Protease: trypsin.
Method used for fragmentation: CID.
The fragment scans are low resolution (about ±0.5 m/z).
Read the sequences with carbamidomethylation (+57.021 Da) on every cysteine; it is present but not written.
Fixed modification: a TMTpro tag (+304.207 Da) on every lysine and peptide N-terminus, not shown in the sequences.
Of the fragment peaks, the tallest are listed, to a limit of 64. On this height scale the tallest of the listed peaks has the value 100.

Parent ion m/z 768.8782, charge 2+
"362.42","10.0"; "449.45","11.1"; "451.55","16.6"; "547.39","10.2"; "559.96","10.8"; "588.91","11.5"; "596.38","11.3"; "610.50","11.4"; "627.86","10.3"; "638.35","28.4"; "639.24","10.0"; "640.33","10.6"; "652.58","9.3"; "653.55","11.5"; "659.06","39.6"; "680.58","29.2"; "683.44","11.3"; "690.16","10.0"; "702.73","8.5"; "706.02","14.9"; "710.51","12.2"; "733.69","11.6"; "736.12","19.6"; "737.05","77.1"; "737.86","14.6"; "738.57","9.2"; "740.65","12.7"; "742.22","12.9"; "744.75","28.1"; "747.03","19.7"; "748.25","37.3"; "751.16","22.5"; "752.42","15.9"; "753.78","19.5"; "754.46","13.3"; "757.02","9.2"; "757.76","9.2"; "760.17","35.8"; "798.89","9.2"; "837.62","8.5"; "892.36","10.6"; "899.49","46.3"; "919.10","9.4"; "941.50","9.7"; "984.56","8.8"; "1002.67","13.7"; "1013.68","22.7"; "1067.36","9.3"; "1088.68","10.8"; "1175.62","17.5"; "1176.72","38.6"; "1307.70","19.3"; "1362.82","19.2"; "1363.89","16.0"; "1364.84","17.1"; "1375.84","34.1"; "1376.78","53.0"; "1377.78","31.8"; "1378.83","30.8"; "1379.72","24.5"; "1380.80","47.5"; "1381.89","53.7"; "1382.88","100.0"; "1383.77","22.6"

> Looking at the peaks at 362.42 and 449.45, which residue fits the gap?
The interval measures 87.03 and matches serine (S), residue mass 87.03.

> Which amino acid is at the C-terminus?
R = arginine.

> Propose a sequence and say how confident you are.
GSFSSENYWR [almost certain, 99%]

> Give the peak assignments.
362.42	b1
449.45	b2
596.38	b3
638.35	y4
639.24	y4 isotope
683.44	b4
752.42	b5-H2O
760.17	prec-H2O 2+
899.49	b6
941.50	y7
1013.68	b7
1088.68	y8
1175.62	y9
1176.72	b8
1362.82	b9
1363.89	b9 isotope

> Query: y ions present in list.
y4, y7, y8 and y9.

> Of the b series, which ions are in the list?
b1, b2, b3, b4, b6, b7, b8 and b9.

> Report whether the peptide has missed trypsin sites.
Count: 0.

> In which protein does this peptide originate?
RNA demethylase ALKBH5 (ALKBH5, Q6P6C2), residues 360 to 369.